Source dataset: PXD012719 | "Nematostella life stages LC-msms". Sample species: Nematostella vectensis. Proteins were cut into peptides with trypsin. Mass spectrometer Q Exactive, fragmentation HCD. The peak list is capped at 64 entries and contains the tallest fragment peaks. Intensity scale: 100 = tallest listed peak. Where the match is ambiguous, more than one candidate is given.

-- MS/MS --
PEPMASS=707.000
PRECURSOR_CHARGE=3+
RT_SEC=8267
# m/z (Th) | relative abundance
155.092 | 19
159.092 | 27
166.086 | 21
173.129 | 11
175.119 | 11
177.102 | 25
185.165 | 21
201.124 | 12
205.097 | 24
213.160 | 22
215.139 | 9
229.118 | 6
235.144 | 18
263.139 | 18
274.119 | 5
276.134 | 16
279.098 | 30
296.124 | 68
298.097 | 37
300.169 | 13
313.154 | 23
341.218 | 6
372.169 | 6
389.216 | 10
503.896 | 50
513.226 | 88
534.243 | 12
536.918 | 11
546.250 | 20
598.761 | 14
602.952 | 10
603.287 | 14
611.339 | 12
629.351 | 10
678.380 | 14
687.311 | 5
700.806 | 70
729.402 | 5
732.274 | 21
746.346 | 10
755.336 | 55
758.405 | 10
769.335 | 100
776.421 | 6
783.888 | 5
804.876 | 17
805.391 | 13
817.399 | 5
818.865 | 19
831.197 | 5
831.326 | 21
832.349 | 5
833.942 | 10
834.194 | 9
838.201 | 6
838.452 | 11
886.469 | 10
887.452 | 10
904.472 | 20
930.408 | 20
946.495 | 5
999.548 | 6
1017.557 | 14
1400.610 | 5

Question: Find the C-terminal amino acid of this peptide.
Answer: Phenylalanine, F.

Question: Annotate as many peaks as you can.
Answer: y1 +F 166.086, y2 +F 313.154, b2 +HC[+57.0215] 298.097, b6 732.274, b8 +VV 930.408, b9++ +H 534.243, b10++ +E 598.761, b12 +FG 1400.610, b12++ 700.806, b13++ +H 769.335, b14++ +V 818.865

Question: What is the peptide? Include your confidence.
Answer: HC[+57.0215]SFAEVVHEFGHVIGFF
Certainty: firm, 99%

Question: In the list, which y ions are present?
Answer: y1 and y2.